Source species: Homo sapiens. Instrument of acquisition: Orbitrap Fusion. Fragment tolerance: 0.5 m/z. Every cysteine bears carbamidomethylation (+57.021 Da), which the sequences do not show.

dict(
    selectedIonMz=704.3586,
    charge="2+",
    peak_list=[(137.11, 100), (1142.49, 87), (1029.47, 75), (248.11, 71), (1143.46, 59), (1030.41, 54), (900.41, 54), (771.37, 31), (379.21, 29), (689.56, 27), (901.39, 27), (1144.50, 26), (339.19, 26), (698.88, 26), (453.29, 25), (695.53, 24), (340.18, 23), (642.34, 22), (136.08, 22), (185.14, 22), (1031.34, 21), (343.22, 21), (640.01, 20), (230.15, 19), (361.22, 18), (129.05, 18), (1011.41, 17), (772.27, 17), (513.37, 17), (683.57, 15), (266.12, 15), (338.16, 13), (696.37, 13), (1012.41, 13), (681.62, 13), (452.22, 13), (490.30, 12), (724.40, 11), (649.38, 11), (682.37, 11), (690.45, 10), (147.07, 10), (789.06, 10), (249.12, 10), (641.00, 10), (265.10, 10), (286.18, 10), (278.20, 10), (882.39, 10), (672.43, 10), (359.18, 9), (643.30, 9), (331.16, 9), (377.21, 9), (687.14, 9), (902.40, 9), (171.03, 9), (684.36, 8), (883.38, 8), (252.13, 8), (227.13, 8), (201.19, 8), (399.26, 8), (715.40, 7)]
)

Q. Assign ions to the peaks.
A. 1142.49 -> y9, 1029.47 -> y8, 248.11 -> b2-H2O, 1143.46 -> y9 isotope, 1030.41 -> y8 isotope, 900.41 -> y7, 771.37 -> y6, 379.21 -> b3, 901.39 -> y7 isotope, 695.53 -> precursor-H2O++, 642.34 -> y5, 185.14 -> y1, 640.01 -> y10++, 361.22 -> b3-H2O, 1011.41 -> y8-H2O, 772.27 -> y6 isotope, 513.37 -> y4, 266.12 -> b2, 490.30 -> b4-H2O, 286.18 -> y2, 882.39 -> y7-H2O, 643.30 -> y5 isotope, 399.26 -> y3

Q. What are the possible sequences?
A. EK[Label:13C(6)15N(2)]LEEEENLTR[Label:13C(6)15N(4)]
Probability correct: 99%
Also possible: none